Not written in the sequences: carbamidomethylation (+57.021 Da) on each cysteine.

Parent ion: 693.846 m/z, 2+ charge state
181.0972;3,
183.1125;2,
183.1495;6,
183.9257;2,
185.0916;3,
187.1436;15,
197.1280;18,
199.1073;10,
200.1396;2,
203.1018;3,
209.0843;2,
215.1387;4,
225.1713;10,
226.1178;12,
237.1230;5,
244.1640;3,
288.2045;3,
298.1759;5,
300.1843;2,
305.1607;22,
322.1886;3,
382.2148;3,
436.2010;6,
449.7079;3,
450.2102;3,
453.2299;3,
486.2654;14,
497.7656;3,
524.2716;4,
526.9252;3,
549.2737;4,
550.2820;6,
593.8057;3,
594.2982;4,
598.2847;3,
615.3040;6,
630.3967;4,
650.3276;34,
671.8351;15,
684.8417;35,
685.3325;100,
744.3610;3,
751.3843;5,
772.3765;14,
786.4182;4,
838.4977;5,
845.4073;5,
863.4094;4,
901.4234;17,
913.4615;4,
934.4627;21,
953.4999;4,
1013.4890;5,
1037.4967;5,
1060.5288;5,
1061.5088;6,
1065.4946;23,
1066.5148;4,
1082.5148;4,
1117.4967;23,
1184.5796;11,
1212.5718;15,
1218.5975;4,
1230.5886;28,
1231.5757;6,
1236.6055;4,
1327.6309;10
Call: RISEQ(+0.98)FTAMFR, 99%
Backbone bonds with an ion: 8 of 10
Ions assigned: 685.3325 is prec-NH3^2, 684.8417 is prec-H2O^2, 1230.5886 is y10, 1065.4946 is b9, 1117.4967 is y9, 305.1607 is y2-NH3, 934.4627 is b8, 901.4234 is y7, 1212.5718 is b10, 486.2654 is b4, 772.3765 is y6, 1184.5796 is a10, 615.3040 is b5, 436.2010 is y3-NH3, 845.4073 is b7-H2O, 863.4094 is b7, 524.2716 is y4, 322.1886 is y2, 744.3610 is b6-H2O, 598.2847 is b5-NH3, 453.2299 is y3

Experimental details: Sample species: Homo sapiens. The digestion used trypsin. Frag. method: HCD.